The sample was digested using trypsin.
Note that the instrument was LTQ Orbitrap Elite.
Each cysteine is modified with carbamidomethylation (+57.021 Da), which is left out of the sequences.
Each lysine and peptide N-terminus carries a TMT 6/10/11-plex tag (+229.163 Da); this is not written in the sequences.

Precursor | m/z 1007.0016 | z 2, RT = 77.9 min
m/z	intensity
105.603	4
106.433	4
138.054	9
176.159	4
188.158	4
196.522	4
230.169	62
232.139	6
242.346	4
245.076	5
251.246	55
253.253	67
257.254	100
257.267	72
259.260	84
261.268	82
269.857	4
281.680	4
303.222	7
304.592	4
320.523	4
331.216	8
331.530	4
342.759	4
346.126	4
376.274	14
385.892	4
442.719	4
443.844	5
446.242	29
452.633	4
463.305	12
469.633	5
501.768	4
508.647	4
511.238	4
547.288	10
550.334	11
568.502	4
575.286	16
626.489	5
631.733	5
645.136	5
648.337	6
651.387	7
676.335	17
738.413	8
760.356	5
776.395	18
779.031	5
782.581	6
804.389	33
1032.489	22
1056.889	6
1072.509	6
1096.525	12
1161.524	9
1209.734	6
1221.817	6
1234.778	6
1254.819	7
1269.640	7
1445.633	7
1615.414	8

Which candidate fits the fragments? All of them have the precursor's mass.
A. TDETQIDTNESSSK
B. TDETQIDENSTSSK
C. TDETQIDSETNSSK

Chosen: B (TDETQIDENSTSSK). Match counts for b and y ions: 10 for A, 13 for B and 10 for C.

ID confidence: very high, 99%
Marked peaks: tag ion 230.169, b(5) 804.389, b(2) 446.242, b(7) 1032.489, a(5) 776.395, b(4) 676.335, b(3) 575.286, y(1) 376.274, y(2) 463.305, y(8) 1096.525, y(3) 550.334, a(3) 547.288, b(8) 1161.524, y(5) 738.413, b(1) 331.216, y(4) 651.387, a(1) 303.222, b(11)-H2O 1445.633, a(4) 648.337